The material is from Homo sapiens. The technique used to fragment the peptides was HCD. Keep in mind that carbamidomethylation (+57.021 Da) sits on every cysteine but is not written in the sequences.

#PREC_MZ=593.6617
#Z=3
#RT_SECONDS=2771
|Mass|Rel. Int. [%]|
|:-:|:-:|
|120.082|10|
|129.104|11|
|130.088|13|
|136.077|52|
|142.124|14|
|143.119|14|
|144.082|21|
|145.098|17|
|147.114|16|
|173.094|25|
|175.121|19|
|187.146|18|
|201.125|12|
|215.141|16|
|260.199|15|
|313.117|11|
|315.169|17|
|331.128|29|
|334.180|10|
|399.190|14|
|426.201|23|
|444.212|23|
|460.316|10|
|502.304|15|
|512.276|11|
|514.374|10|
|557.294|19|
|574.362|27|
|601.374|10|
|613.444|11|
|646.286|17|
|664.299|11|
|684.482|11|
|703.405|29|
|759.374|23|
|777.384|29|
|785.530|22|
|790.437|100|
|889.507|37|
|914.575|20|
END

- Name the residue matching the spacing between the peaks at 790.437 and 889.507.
  The gap is 99.070, which matches valine (V), residue mass 99.068.

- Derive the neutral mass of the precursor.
  Multiplying (m/z − 1.00728) by 3 gives a neutral mass of 1777.963 Da.

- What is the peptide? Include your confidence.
  ITGGDIYGIVSENSLIK (0.99)

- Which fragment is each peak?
  y1-H2O (129.10); y1-NH3 (130.09); immonium Y (136.08); y1 (147.11); y3²⁺ (187.15); internal SL (201.13); b2 (215.14); y2 (260.20); internal SEN-H2O (313.12); internal NSL (315.17); internal SEN (331.13); internal IYG (334.18); b5-H2O (426.20); b5 (444.21); y4 (460.32); b6 (557.29); y5 (574.36); y6 (703.41); b8-H2O (759.37); b8 (777.38); y7 (790.44); y8 (889.51)

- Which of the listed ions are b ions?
  b2, b5, b6 and b8.

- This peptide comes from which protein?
  V-type proton ATPase catalytic subunit A (ATP6V1A, P38606), residues 147 to 163.

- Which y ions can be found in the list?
  y1, y2, y3, y4, y5, y6, y7 and y8.